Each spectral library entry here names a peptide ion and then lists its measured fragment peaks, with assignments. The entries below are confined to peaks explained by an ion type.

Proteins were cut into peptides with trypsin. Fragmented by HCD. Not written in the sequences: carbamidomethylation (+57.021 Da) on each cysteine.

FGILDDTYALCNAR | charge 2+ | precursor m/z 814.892
<pre>
120.08 Th, 100 <immonium F>
136.08 Th, 58 <immonium Y>
143.12 Th, 17 <int. GI-CO>
157.13 Th, 8 <int. AL-CO>
158.09 Th, 11 <y1-NH3+>
171.11 Th, 13 <int. GI>
175.12 Th, 56 <y1+>
177.10 Th, 10 <a2+>
185.13 Th, 9 <int. AL>
186.09 Th, 8 <int. NA>
199.18 Th, 13 <int. IL-CO>
205.10 Th, 39 <b2+>
217.08 Th, 9 <int. DT>
227.18 Th, 8 <int. IL>
246.16 Th, 8 <y2+>
318.18 Th, 26 <b3+>
520.23 Th, 19 <y4+>
633.31 Th, 19 <y5+>
704.35 Th, 29 <y6+>
867.41 Th, 26 <y7+>
968.46 Th, 32 <y8+>
1083.49 Th, 29 <y9+>
1198.51 Th, 39 <y10+>
1311.60 Th, 25 <y11+>
</pre>
ID confidence: 0.99

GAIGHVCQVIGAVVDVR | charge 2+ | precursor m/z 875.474
<pre>
129.07 Th, 4 <b2+>
158.09 Th, 9 <y1-NH3+>
167.09 Th, 8 <int. GH-CO>
171.11 Th, 3 <int. IG>
175.12 Th, 36 <y1+>
185.13 Th, 4 <int. AI>
195.09 Th, 18 <int. GH>
209.14 Th, 9 <int. HV-CO>
228.13 Th, 6 <int. QV>
237.14 Th, 7 <int. HV>
242.15 Th, 4 <b3+>
257.16 Th, 5 <y2-NH3+>
274.19 Th, 100 <y2+>
294.16 Th, 7 <int. GHV>
308.17 Th, 7 <int. IGH>
388.16 Th, 6 <int. VCQ>
408.24 Th, 20 <a5+>
436.23 Th, 19 <b5+>
507.31 Th, 9 <a6+>
535.30 Th, 11 <b6+>
695.33 Th, 4 <b7+>
715.41 Th, 10 <y7+>
828.49 Th, 10 <y8+>
922.46 Th, 4 <b9+>
1055.62 Th, 4 <y10+>
1198.62 Th, 3 <y11-NH3+>
1215.65 Th, 20 <y11+>
1314.72 Th, 11 <y12+>
</pre>
ID confidence: 0.99

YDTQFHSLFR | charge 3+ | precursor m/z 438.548
<pre>
101.07 Th, 14 <immonium Q>
110.07 Th, 37 <immonium H>
112.09 Th, 4 <immonium R-NH3>
120.08 Th, 39 <immonium F>
136.08 Th, 100 <immonium Y>
158.09 Th, 6 <y1-NH3+>
173.13 Th, 11 <int. SL-CO>
175.12 Th, 26 <y1+>
183.11 Th, 5 <int. SL-H2O>
189.09 Th, 6 <int. DT-CO>
199.07 Th, 7 <int. DT-H2O>
201.12 Th, 9 <int. SL>
217.08 Th, 3 <int. DT>
225.10 Th, 4 <int. HS>
230.11 Th, 4 <int. TQ>
251.10 Th, 4 <a2+>
285.13 Th, 6 <int. FH>
305.16 Th, 3 <y2-NH3+>
322.19 Th, 4 <y2+>
330.18 Th, 4 <y5++>
435.28 Th, 3 <y3+>
522.30 Th, 13 <y4+>
659.36 Th, 10 <y5+>
806.42 Th, 7 <y6+>
</pre>
ID confidence: 0.99